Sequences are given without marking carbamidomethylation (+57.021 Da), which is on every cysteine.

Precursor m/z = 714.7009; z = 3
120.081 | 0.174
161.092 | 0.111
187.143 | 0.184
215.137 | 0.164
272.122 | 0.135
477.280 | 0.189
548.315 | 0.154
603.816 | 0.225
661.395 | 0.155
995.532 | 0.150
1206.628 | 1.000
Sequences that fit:
- TSTLESVAFPDWFIASSKR	0.60
Labelled peaks: imm. F at 120.081, a2 at 161.092, int. TL-CO at 187.143, int. TL at 215.137, b3-H2O at 272.122, y4 at 477.280, y5 at 548.315, y10^2 at 603.816, y6 at 661.395, y10 at 1206.628

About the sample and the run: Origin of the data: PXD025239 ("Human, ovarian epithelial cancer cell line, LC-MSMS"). Sampled organism(s): Homo sapiens. Digest: trypsin. Run on Q Exactive, fragmented with HCD.